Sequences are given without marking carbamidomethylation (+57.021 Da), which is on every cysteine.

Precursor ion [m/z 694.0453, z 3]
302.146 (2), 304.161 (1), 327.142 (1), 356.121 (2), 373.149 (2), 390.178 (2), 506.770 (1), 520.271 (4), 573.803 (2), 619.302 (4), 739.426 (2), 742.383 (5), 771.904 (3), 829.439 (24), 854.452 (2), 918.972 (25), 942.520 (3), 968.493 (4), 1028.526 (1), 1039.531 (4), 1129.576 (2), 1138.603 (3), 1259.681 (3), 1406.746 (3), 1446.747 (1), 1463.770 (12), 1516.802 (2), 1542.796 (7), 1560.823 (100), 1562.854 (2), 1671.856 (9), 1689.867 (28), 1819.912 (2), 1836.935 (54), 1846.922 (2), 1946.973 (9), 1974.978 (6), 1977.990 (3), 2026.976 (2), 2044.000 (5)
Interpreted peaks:
829.439,y7
520.271,b9(2+)
1039.531,b9
619.302,y5
968.493,b8
942.520,y8
1138.603,b10
854.452,b7
1562.854,b14
739.426,b6
304.161,y2
Best hit: LCRPLVDNAVIPITVDER
ID confidence: fairly confident
Mods: only the fixed ones
Chemical formula: C90H154N26O28S
Calculated monoisotopic mass: 2079.1147 Da
Precursor error: -0.3 ppm
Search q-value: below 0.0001
Residues the ladder does not order: L1-V6, P12-I13, V15-D16, E17-R18
Likely interfering peptide: NQFEPGFITFRPINNER, 3+, precursor 693.68. Ions: b3 390.178, y6 742.383, y10 1259.681, y11 1406.746, y12 1463.770, y13 1560.823, y14 1689.867, y15 1836.935

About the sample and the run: The proteins had been digested by trypsin. MS instrument: timsTOF Pro.